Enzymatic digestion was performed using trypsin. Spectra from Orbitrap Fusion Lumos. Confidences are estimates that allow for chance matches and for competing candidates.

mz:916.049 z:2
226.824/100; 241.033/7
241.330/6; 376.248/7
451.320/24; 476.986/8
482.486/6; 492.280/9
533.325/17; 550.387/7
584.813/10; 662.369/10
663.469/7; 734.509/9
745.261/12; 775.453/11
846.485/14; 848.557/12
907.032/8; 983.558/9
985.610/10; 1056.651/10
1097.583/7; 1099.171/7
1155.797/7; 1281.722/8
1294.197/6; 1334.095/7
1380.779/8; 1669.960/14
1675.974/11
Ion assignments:
ion	m/z
y1 +K[TMTpro]	451.320
y2 +V	550.387
y3 +L	663.469
y4 +A	734.509
y5 +N	848.557
y6 +H	985.610
y7 +A	1056.651
b2 +[TMTpro]-LD	533.325
b3 +E	662.369
b4 +L	775.453
b5 +A	846.485
b6 +H	983.558
b6(2+)	492.280
b7 +N	1097.583
b8(2+) +A	584.813
b9 +L	1281.722
b10 +V	1380.779
prec-H2O(2+)	907.032
Match: [TMTpro]-LDELAHNALVK[TMTpro] (prob. 99%)
Modifications: a TMTpro tag on the N-terminus and a TMTpro tag on K11; Theoretical neutral mass: 1830.0860 Da; Matched intensity: 49%; Bonds covered: 9 of 10; Precursor neutral mass: 1830.083 Da; Order not shown by the fragments: L1-D2